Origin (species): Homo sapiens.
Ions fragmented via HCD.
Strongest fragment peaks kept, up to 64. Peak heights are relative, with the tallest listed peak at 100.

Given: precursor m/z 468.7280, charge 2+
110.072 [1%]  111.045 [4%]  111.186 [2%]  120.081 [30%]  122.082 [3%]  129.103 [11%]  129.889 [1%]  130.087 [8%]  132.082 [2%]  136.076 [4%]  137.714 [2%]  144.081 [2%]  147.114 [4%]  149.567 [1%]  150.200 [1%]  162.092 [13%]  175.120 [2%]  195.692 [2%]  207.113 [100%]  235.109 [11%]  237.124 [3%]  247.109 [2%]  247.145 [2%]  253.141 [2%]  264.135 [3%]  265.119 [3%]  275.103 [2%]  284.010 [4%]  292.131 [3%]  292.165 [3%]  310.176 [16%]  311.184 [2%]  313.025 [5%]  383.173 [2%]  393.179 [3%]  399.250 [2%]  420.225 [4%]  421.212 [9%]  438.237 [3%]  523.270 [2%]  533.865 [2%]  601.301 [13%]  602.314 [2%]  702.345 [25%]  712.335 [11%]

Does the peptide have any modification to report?
Modifications to report: none.

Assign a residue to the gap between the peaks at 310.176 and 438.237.
The observed gap, 128.061, agrees with the residue mass of glutamine (Q), 128.059.

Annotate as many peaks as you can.
y1: 147.114
y2: 310.176
y3: 438.237
y4: 601.301
y5: 702.345
b2: 235.109
y1-H2O: 129.103
y1-NH3: 130.087
y2-H2O: 292.165
y3-H2O: 420.225
y3-NH3: 421.212
a2: 207.113
internal-TY-CO: 237.124
internal-TY-H2O: 247.109
internal-YQ-CO: 264.135
internal-TY: 265.119
internal-YQ: 292.131
internal-TYQ: 393.179
immonium F: 120.081
immonium Y: 136.076

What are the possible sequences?
SFTYQYK (prob. 99%)

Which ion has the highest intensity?
Ion: a2. m/z: 207.113. Corresponds to the first 2 residues (SF), charge 1+, minus CO.

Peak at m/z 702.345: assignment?
Ion y5 is the peak at m/z 702.345: the last 5 residues (TYQYK), charge 1+.